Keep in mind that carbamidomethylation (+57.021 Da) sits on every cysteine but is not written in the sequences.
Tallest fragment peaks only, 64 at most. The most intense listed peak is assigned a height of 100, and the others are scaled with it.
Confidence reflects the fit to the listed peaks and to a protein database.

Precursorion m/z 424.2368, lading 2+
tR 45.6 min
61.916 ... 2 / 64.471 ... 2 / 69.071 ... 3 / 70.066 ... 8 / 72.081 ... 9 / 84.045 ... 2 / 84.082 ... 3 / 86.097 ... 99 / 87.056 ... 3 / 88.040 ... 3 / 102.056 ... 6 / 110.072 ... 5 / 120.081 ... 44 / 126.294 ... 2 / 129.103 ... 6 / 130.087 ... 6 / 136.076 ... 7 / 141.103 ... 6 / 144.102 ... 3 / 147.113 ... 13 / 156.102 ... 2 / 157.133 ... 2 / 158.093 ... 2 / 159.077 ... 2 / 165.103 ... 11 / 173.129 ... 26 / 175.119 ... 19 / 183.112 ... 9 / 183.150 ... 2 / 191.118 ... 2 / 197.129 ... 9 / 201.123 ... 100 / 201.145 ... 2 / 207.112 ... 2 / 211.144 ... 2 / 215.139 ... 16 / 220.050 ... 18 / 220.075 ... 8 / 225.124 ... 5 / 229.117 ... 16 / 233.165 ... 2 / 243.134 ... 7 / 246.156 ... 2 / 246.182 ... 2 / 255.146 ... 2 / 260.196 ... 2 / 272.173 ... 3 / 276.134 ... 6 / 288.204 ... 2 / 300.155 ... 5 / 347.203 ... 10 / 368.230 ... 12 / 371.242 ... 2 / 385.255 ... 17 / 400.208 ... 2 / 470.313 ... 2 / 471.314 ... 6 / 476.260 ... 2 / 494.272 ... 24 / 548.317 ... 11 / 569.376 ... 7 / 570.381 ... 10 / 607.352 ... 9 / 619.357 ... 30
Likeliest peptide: DIAYPLR
Confidence: very likely
Elemental formula: C39H62N10O11 | Calculated mass: 846.4600 Da | Mass error: -1.1 ppm | Share of listed intensity explained: 51% | Cleavages seen: 5 of 6 | Measured neutral mass: 846.459 Da | Order not shown by the fragments: D1-I2
Peak labels: 175.119: y1+; 288.204: y2+; 385.255: y3+; 548.317: y4+; 619.357: y5+; 229.117: b2+; 300.155: b3+; 158.093: y1-NH3+; 368.230: y3-NH3+; 88.040: a1+; 201.123: a2+; 183.150: int(PL-CO); 211.144: int(PL); 70.066: Imm-P; 86.097: Imm-L/I; 136.076: Imm-Y

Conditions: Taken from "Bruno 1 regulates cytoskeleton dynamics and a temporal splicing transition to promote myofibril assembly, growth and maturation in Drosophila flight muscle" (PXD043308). The sample comes from Drosophila melanogaster. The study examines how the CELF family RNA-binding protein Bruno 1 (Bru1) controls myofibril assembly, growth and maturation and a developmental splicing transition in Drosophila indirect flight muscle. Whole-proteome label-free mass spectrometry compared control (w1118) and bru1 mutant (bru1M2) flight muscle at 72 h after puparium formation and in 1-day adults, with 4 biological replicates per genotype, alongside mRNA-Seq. Dissected flight muscle (30 flies per sample) processed with iST kit (trypsin); peptides separated on 25 cm C18 nanoLC column, 100 min gradient; Q Exactive HF, data-dependent top-10 acquisition, label-free. Conditions of this sample: material: flight muscle. Protease for the digest: trypsin. Fragment spectra were generated by HCD and measured on Q Exactive HF.